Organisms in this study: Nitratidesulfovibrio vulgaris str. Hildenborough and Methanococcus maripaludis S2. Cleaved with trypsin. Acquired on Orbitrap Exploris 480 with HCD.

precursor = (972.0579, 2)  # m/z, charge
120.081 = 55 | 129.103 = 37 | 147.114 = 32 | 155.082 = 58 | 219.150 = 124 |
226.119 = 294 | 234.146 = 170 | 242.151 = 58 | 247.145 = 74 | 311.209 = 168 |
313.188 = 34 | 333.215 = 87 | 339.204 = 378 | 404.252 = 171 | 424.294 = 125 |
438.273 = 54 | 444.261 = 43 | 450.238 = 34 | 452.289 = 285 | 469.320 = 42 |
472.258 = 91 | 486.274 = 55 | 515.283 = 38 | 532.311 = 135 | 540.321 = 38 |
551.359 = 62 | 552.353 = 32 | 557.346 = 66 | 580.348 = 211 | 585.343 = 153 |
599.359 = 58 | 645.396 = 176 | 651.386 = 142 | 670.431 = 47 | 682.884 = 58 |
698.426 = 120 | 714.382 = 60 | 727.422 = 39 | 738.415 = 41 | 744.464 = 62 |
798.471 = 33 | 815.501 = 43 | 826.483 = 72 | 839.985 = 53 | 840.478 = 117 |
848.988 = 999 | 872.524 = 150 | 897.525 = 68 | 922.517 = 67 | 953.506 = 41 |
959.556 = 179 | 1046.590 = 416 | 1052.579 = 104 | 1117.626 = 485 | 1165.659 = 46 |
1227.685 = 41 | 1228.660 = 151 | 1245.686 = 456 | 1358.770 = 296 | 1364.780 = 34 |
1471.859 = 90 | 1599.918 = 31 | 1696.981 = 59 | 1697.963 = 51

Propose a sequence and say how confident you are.
VFPGALLQASSGAVLQAVSK - very strong, 99%

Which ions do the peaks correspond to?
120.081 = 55 immonium F | 129.103 = 37 y1-18 | 147.114 = 32 y1 | 155.082 = 58 internal PG | 219.150 = 124 a2 |
226.119 = 294 internal PGA | 234.146 = 170 y2 | 242.151 = 58 internal LQ | 247.145 = 74 b2 | 311.209 = 168 none |
313.188 = 34 internal LQA | 333.215 = 87 y3 | 339.204 = 378 internal PGAL | 404.252 = 171 y4 | 424.294 = 125 none |
438.273 = 54 none | 444.261 = 43 a5 | 450.238 = 34 none | 452.289 = 285 internal PGALL | 469.320 = 42 none |
472.258 = 91 b5 | 486.274 = 55 none | 515.283 = 38 y5-17 | 532.311 = 135 y5 | 540.321 = 38 none |
551.359 = 62 none | 552.353 = 32 none | 557.346 = 66 a6 | 580.348 = 211 internal PGALLQ | 585.343 = 153 b6 |
599.359 = 58 none | 645.396 = 176 y6 | 651.386 = 142 none | 670.431 = 47 a7 | 682.884 = 58 none |
698.426 = 120 b7 | 714.382 = 60 none | 727.422 = 39 none | 738.415 = 41 none | 744.464 = 62 y7 |
798.471 = 33 y8-17 | 815.501 = 43 y8 | 826.483 = 72 b8 | 839.985 = 53 y18-18^2 | 840.478 = 117 y18-17^2 |
848.988 = 999 y18^2 | 872.524 = 150 y9 | 897.525 = 68 b9 | 922.517 = 67 y19^2 | 953.506 = 41 none |
959.556 = 179 y10 | 1046.590 = 416 y11 | 1052.579 = 104 none | 1117.626 = 485 y12 | 1165.659 = 46 none |
1227.685 = 41 y13-18 | 1228.660 = 151 y13-17 | 1245.686 = 456 y13 | 1358.770 = 296 y14 | 1364.780 = 34 none |
1471.859 = 90 y15 | 1599.918 = 31 y17 | 1696.981 = 59 y18 | 1697.963 = 51 none

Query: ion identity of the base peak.
m/z 848.988 is identified as y18^2, representing the last 18 residues (PGALLQASSGAVLQAVSK), charge 2+.

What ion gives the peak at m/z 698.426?
m/z 698.426, ion b7, the first 7 residues (VFPGALL), charge 1+.

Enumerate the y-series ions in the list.
y1, y2, y3, y4, y5, y6, y7, y8, y9, y10, y11, y12, y13, y14, y15, y17, y18 and y19.